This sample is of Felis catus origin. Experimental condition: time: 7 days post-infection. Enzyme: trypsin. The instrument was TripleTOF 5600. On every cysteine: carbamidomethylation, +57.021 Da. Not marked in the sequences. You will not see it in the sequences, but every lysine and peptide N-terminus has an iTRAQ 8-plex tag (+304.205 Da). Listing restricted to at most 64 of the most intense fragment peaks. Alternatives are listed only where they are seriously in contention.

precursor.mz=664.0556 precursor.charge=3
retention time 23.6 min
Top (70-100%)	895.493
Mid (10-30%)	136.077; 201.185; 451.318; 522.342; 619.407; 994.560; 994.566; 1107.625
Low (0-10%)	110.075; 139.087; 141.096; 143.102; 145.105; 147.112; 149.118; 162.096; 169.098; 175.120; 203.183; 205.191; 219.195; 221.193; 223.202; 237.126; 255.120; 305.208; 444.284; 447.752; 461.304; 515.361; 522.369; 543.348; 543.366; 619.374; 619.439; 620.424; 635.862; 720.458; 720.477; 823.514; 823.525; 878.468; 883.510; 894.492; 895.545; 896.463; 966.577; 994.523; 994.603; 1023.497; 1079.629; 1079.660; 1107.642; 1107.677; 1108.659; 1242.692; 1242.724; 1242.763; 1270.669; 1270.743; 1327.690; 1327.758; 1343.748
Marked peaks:
136.077: Y immonium
169.098: internal PA
451.318: y1
543.348: b2-NH3
619.407: y3
635.862: b8++
720.458: y4
878.468: b5-NH3
883.510: y5
895.493: b5
994.560: b6
1107.642: b7
Peptide matches:
1) RVYGDVIYTPAK (confident, 99%)
Elemental formula: C78[13C]14H148N22[15N]2O24
Calculated mass: 1989.1509 Da
Cleavages seen: 6 of 11
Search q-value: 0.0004
Protein match: Succinate-semialdehyde dehydrogenase (ALDH5A1, A0ABI7ZDB1)
Protein positions: 161-172
Measured neutral mass: 1989.145 Da